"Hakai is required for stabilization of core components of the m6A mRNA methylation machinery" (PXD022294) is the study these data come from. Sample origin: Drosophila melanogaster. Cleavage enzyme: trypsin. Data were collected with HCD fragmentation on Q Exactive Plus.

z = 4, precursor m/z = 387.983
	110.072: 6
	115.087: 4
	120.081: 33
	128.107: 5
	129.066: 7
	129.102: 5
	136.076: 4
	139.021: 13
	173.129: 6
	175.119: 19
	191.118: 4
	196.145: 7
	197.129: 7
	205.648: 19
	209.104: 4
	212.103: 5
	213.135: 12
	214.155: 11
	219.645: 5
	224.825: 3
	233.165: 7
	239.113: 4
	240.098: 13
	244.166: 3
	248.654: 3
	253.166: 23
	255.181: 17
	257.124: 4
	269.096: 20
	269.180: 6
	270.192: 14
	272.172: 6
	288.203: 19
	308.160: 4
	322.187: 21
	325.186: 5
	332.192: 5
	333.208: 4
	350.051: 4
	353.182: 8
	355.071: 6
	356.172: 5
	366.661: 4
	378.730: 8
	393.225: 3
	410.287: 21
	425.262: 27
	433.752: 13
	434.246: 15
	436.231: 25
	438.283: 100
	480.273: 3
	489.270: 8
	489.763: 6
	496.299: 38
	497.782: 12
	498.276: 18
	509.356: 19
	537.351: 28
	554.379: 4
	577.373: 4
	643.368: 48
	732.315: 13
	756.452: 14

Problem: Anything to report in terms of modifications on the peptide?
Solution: No modification to report.

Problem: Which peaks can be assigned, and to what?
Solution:
ion	m/z
y1 +R	175.119
y2 +L	288.203
y3 +H	425.262
y3^2+	213.135
y4 +A	496.299
y4^2+	248.654
y5 +F	643.368
y5^2+	322.187
y6 +I	756.452
y6^2+	378.730
b2 +IR	270.192
b4 +PA	438.283
b4^2+	219.645
b5 +V	537.351
b5^2+	269.180
b6^2+ +Q	333.208
y7-17^2+	434.246
y8-17^2+	498.276
b2-17	253.166
a4	410.287
a5	509.356
internal-AH	209.104
internal-QQ	257.124
internal-FAH	356.172
immonium H	110.072
immonium F	120.081

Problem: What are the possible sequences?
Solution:
#1 IRPAVQQIFAHLR	99%

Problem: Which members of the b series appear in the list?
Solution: b2, b4, b5 and b6.

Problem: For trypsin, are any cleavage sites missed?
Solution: No.